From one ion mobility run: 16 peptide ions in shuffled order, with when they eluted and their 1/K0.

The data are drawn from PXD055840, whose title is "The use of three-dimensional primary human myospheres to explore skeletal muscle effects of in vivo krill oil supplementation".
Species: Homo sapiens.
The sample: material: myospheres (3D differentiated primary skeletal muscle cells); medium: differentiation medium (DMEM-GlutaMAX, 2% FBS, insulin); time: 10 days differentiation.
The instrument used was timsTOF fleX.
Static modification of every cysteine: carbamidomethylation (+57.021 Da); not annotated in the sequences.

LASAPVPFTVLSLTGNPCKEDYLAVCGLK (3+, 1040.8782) RT 40.1 min; 1/K0 = 1.091
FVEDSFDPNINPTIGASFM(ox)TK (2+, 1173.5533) RT 34.1 min; 1/K0 = 1.207
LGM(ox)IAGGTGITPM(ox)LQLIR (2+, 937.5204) RT 34.1 min; 1/K0 = 1.114
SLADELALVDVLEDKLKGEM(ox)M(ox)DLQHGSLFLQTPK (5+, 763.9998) RT 42.0 min; 1/K0 = 0.984
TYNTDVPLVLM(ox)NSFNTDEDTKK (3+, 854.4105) RT 31.4 min; 1/K0 = 0.925
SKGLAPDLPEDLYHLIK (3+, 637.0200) RT 34.7 min; 1/K0 = 0.892
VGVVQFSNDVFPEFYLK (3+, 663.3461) RT 41.3 min; 1/K0 = 0.887
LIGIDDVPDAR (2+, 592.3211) RT 26.9 min; 1/K0 = 0.885
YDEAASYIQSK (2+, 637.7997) RT 17.1 min; 1/K0 = 0.903
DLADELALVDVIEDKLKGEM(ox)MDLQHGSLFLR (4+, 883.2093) RT 42.1 min; 1/K0 = 1.066
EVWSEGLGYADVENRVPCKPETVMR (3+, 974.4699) RT 28.8 min; 1/K0 = 1.065
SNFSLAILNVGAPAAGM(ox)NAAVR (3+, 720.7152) RT 36.7 min; 1/K0 = 0.963
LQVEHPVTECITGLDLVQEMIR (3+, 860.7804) RT 39.8 min; 1/K0 = 0.959
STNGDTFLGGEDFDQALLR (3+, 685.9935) RT 36.0 min; 1/K0 = 0.879
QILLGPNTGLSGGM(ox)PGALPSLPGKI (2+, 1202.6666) RT 37.3 min; 1/K0 = 1.257
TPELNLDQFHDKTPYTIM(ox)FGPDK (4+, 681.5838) RT 31.8 min; 1/K0 = 0.896